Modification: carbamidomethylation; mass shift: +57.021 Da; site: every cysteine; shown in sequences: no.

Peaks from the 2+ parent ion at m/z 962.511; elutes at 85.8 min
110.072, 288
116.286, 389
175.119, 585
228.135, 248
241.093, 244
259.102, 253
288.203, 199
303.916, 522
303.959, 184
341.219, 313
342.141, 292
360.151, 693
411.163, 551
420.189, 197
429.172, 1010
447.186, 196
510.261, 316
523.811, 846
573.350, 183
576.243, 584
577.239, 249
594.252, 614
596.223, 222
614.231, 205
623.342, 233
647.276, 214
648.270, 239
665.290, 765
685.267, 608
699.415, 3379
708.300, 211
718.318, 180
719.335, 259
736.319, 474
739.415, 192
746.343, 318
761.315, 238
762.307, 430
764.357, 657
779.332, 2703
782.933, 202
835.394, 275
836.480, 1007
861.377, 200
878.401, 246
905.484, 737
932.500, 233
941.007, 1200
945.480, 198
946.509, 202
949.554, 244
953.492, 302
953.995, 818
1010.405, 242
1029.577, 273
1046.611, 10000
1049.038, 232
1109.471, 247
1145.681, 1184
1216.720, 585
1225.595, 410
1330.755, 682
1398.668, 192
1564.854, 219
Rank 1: [Carbamyl]-ASGTSFNAVPLHPNTVLR
Confidence in the match: 0.85
Lower-ranked matches: other, probability 0.15
PTMs: carbamylation on the N-terminus; Theoretical neutral mass: 1922.9963 Da; Intensity explained: 75%; Bond coverage: 13 of 17; From protein: Zymogen granule membrane protein 16 (Zg16, Q8K0C5); Measured neutral mass: 1923.007 Da
Fragment matches:
  110.07 immonium H
  175.12 y(1)
  241.09 b(3)-H2O
  259.10 b(3)
  288.20 y(2)
  342.14 b(4)-H2O
  360.15 b(4)
  420.19 int. SFNA
  429.17 b(5)-H2O
  447.19 b(5)
  523.81 y(9)++
  576.24 b(6)-H2O
  594.25 b(6)
  699.42 y(6)
  708.30 b(7)
  739.42 y(13)++
  761.32 b(8)-H2O
  762.31 b(8)-NH3
  779.33 b(8)
  782.93 y(14)++
  836.48 y(7)
  861.38 b(9)-NH3
  878.40 b(9)
  905.48 y(17)++
  949.55 y(8)
  953.49 precursor-H2O++
  954.00 precursor-NH3++
  1029.58 y(9)-NH3
  1046.61 y(9)
  1145.68 y(10)
  1216.72 y(11)
  1225.60 b(12)
  1330.76 y(12)
  1564.85 y(14)

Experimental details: The sample was obtained from Mus musculus. Recorded for this sample: genotype: wild type; health: healthy. Proteins were digested with trypsin. Run on Q Exactive HF-X, fragmented with HCD.